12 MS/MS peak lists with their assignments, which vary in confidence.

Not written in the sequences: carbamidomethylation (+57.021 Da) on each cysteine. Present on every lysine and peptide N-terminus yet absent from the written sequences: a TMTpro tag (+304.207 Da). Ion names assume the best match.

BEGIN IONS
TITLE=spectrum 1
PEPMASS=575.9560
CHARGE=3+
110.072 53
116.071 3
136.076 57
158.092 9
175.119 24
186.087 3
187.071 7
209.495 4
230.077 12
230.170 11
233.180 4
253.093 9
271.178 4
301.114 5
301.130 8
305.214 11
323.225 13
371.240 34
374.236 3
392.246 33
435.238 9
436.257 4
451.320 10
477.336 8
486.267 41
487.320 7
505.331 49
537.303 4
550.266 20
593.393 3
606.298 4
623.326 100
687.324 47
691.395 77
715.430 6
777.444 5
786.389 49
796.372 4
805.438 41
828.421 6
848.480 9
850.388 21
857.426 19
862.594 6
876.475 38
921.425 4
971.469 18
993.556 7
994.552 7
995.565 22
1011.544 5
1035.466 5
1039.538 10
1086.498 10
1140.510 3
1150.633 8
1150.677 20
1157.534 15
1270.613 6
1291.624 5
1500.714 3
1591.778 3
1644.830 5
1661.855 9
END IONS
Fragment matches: nothing assigned
ID: unidentified

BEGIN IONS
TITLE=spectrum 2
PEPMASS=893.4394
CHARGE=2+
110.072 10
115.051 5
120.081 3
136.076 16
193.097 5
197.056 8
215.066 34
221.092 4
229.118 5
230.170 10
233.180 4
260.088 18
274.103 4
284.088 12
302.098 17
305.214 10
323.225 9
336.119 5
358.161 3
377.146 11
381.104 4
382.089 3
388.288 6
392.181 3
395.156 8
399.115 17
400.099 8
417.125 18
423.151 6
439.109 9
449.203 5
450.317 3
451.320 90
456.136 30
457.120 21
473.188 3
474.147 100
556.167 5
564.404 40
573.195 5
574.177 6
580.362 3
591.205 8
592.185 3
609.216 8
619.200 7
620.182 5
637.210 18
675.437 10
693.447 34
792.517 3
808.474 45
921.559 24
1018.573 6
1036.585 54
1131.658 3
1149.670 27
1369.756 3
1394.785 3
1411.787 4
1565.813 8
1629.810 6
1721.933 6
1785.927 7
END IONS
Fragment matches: nothing assigned
ID: no peptide assigned

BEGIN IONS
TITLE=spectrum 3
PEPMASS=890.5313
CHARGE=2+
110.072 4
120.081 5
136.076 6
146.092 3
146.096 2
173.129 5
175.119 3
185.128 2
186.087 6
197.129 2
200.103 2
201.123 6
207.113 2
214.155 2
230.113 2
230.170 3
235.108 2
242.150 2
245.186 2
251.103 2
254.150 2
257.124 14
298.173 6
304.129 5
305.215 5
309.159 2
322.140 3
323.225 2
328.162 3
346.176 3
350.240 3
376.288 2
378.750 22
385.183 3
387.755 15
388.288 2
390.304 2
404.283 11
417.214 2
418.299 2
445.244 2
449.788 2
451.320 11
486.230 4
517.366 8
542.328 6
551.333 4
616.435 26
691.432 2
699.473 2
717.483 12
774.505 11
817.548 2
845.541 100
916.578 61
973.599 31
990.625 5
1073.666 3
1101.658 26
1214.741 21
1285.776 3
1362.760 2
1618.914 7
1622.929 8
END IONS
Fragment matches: nothing assigned
ID: unassigned

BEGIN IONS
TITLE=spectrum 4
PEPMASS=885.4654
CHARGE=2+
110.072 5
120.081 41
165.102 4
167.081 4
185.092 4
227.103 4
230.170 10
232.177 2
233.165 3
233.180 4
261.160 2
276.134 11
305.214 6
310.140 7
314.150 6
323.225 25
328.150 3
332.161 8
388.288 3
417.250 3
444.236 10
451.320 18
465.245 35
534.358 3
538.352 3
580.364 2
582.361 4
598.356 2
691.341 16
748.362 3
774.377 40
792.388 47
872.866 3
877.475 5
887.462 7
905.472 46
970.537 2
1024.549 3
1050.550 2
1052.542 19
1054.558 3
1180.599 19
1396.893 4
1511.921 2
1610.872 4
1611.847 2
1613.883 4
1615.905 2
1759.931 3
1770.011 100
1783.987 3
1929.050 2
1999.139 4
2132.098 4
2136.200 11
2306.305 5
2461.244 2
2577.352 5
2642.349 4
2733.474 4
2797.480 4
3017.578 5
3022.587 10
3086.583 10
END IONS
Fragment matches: nothing assigned
ID: no peptide assigned

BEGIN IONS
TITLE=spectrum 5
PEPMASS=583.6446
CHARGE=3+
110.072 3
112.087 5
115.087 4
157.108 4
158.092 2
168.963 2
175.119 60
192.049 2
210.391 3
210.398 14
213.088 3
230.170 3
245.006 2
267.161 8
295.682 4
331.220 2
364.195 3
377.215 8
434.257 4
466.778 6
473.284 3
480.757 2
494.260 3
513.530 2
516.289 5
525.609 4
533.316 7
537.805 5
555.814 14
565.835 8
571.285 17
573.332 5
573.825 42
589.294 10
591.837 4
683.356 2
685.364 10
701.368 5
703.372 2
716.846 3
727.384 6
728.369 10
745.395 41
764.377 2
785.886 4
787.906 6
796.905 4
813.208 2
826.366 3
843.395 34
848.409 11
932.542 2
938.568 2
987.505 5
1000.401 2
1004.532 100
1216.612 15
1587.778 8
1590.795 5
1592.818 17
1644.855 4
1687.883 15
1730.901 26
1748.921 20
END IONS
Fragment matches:
| m/z | ion |
|---|---|
| 175.119 | y1 +R |
| 331.220 | y2 +R |
| 533.316 | y4 +TT |
| 267.161 | y4^2 |
| 745.395 | y6 +PD |
| 434.257 | b1 +E |
| 295.682 | b2^2 +R |
| 1004.532 | b6 |
| 1216.612 | b8 +PD |
| 787.906 | b11^2 +TTR |
| 157.108 | y1-18 |
| 158.092 | y1-17 |
| 516.289 | y4-17 |
| 727.384 | y6-18 |
| 728.369 | y6-17 |
| 364.195 | y6-18^2 |
| 843.395 | y7-17 |
| 571.285 | y10-18^2 |
| 573.332 | b2-17 |
| 987.505 | b6-17 |
| 494.260 | b6-17^2 |
| 1748.921 | p |
| 213.088 | int(DP) |
| 112.087 | imm. R-17 |
ID: ERPTTDPDTTRR
Match probability: 90%
Next best: nothing close
Chemical formula: C65[13C]7H122N22[15N]2O26
Precursor mass error: -1.0 ppm
Cleavages seen: 6 of 11
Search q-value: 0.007
Order not shown by the fragments: P3-D6, P7-D8

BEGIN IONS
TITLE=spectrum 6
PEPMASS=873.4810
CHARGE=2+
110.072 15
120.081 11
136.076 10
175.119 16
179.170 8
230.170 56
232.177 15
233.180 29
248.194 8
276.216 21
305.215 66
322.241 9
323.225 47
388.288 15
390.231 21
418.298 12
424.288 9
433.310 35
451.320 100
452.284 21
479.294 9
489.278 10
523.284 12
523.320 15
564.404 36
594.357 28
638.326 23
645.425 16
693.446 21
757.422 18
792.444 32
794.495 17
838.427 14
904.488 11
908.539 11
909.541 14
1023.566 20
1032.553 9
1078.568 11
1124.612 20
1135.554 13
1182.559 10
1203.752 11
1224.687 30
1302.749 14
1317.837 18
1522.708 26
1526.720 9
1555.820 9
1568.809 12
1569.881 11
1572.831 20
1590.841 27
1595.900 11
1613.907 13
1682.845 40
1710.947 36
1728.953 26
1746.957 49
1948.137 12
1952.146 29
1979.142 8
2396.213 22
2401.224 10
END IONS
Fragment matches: nothing assigned
ID: no reliable match

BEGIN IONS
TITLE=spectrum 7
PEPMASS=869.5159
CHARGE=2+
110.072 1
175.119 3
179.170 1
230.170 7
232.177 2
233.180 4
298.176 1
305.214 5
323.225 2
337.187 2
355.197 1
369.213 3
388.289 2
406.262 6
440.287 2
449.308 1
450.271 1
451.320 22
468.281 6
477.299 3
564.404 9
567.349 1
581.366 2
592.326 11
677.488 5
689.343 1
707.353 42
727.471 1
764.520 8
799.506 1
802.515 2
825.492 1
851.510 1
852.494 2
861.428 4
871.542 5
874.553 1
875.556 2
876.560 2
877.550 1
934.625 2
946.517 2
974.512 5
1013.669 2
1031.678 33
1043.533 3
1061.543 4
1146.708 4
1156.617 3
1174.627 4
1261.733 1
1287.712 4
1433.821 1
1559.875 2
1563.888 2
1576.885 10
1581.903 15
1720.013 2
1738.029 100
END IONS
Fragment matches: nothing assigned
ID: no peptide assigned

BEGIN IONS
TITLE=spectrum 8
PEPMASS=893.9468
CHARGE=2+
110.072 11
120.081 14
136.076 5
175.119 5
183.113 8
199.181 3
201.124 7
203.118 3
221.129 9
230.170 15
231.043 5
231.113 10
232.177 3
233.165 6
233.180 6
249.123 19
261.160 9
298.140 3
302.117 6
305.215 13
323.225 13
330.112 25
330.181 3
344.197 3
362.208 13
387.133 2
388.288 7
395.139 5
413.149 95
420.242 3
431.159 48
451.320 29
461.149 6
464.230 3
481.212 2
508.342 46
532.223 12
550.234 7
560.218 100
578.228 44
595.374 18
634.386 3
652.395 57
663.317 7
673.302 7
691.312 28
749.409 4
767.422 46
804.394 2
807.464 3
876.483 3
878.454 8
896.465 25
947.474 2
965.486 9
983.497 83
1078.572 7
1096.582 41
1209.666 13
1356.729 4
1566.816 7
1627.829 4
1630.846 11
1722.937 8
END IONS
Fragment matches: nothing assigned
ID: no confident match

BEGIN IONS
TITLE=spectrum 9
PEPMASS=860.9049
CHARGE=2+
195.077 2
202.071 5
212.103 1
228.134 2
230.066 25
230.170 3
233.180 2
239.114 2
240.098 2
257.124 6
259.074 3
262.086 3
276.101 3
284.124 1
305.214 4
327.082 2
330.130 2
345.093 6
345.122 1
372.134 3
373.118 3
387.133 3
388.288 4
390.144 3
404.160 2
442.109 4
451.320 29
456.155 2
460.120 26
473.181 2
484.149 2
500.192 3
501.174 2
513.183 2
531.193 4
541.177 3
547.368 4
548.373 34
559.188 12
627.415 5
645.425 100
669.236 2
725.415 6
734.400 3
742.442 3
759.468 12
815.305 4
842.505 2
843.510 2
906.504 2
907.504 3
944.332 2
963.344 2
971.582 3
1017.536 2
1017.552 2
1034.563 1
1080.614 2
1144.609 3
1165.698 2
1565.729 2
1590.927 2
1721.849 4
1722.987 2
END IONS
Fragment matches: nothing assigned
ID: not identified

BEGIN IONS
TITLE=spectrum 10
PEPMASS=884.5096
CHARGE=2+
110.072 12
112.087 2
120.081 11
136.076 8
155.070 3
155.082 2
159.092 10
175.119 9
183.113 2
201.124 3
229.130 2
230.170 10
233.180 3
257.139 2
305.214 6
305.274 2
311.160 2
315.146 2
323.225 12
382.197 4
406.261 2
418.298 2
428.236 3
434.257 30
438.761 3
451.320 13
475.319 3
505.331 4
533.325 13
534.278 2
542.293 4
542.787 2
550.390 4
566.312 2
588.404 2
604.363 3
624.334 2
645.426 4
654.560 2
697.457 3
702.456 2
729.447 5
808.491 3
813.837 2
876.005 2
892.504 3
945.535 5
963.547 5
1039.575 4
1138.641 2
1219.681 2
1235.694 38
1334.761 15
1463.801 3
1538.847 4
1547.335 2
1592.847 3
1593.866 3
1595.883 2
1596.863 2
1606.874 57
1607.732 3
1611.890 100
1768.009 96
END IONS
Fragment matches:
| m/z | ion |
|---|---|
| 175.119 | y1 +R |
| 892.504 | y7 |
| 1039.575 | y8 +F |
| 1138.641 | y9 +V |
| 1235.694 | y10 +P |
| 1334.761 | y11 +V |
| 434.257 | b1 +E |
| 533.325 | b2 +V |
| 729.447 | b4 +PV |
| 963.547 | b6 +FS |
| 229.130 | y2-17 |
| 945.535 | b6-18 |
| 406.261 | a1 |
| 505.331 | a2 |
| 1768.009 | p |
| 112.087 | imm. R-17 |
| 120.081 | imm. F |
| 159.092 | imm. W |
| 305.214 | intact tag |
ID: EVPVFSWLLFAR
Match probability: 98%
Next best: nothing close
Chemical formula: C81[13C]7H131N17[15N]2O19
Precursor mass error: +0.1 ppm
Cleavages seen: 7 of 11
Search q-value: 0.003
Source protein: Ubiquitin thioesterase otulin isoform X1 (OTULIN, A0A9F2NP09)
Residues: 378-389
Order not shown by the fragments: W7-A11

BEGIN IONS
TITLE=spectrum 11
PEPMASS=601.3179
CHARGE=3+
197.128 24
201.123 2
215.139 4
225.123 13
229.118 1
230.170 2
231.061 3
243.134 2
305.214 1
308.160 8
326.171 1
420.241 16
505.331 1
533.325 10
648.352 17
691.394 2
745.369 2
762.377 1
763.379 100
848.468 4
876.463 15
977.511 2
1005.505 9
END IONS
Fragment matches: nothing assigned
ID: unidentified

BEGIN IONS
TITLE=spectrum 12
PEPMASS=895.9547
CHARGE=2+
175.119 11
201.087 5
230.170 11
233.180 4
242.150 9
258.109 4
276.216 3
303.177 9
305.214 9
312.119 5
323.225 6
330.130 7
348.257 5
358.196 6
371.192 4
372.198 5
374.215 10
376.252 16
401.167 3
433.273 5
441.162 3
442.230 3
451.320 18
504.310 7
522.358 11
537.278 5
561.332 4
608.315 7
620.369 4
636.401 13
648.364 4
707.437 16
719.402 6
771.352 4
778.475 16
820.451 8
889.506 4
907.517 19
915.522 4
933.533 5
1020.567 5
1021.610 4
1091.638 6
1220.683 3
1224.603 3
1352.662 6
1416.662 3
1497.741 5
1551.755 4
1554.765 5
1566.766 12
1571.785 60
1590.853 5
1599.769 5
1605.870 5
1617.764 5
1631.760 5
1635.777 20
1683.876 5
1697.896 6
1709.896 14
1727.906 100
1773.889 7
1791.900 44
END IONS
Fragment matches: nothing assigned
ID: not identified

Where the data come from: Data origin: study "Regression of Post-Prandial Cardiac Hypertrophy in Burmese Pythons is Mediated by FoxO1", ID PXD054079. Derived from Python bivittatus. Proteins were subjected to digestion with trypsin. For these measurements the instrument was Q Exactive HF-X. Peaks come from MaxQuant's processed lists, in which most multiply charged fragments are given as 1+.